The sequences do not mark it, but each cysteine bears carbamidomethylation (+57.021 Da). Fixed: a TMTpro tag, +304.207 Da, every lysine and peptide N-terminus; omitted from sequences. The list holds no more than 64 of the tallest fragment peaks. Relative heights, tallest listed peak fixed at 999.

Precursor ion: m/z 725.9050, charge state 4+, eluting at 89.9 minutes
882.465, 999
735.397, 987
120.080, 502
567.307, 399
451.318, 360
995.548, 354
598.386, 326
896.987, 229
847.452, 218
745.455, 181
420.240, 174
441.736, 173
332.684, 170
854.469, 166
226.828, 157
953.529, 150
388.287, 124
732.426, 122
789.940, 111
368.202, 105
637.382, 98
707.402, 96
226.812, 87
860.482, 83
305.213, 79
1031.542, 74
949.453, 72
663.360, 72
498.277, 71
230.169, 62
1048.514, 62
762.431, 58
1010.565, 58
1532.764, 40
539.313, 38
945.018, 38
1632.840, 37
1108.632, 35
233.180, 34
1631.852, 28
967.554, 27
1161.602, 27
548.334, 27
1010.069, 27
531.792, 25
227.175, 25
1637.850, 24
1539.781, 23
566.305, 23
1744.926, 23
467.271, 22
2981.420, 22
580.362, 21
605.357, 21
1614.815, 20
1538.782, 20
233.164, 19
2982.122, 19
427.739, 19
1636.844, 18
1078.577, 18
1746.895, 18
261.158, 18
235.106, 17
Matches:
1. DFPAFIIVDDKGNDFFK	99%
Mods: only the fixed ones
Mass error: -1.1 ppm
Explained intensity: 79%
Protein's organism: Bdellovibrio bacteriovorus
Observed mass: 2899.591 Da
Order taken from the database: P3-A4, G12-N13
Peak annotations:
mz,ion
451.318,y1
598.386,y2
745.455,y3
860.482,y4
1031.542,y6
732.426,y7++
789.940,y8++
847.452,y9++
896.987,y10++
953.529,y11++
1010.069,y12++
420.240,b1
567.307,b2
735.397,b4
882.465,b5
995.548,b6
1108.632,b7
1078.577,b14++
945.018,y11-NH3++
539.313,a2
707.402,a4
854.469,a5
967.554,a6
227.175,int(II)
233.164,int(FI-CO)
261.158,int(FI)
548.334,int(DK)
605.357,int(DKG)
663.360,int(DDK)
762.431,int(VDDK)
120.080,F immonium
305.213,whole tag
1010.565,y12++ isotope

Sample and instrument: This sample is of Bdellovibrio bacteriovorus HD100 origin. Recorded for this sample: strain: HD100 and K-12 MG1655; material: cell pellet; genotype: wild type; medium: Ca/HEPES buffer. The protease here was trypsin. Which instrument? Orbitrap Fusion Lumos.